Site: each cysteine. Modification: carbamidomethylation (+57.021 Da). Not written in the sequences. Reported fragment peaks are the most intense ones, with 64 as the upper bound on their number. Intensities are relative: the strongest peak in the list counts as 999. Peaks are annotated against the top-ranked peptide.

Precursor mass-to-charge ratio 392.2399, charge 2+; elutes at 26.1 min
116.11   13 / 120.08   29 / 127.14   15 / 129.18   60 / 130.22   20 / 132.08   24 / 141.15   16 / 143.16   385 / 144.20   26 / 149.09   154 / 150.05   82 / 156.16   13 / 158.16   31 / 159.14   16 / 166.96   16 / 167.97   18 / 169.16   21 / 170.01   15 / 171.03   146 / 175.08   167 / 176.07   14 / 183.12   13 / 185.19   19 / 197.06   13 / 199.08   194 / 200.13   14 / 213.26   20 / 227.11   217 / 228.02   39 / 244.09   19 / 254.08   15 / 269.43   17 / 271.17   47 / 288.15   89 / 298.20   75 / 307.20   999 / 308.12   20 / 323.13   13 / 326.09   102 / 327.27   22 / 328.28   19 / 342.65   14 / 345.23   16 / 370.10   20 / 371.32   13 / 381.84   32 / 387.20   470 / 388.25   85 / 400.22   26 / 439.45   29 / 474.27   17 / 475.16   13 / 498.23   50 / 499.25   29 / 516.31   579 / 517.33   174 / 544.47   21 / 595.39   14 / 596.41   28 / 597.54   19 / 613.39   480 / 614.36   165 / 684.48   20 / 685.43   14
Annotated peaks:
ion	m/z
a2	143.16
b2	171.03
y1	175.08
y2-NH3	271.17
y2	288.15
y5(2+)	307.20
y3	387.20
y3 M+1	388.25
y4-H2O	498.23
y4	516.31
y4 M+1	517.33
y5	613.39
y5 M+1	614.36
Top hit: VAPEVIR
Est. probability: 99%
Molecular formula: C35H62N10O10
Calculated monoisotopic mass: 782.4650 Da
Mass error: +0.3 ppm
Matched intensity: 69%
Cleavages seen: 5 of 6
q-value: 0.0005
Observed mass: 782.465 Da

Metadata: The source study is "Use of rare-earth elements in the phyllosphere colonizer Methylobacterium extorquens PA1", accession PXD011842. The sample was prepared from Methylorubrum extorquens PA1. Sample conditions: strain: PA1; material: bacterial cells. The proteins were cleaved with trypsin. The instrument was Orbitrap Fusion, and the fragmentation method was HCD. Fragment m/z values are accurate only to about 0.5.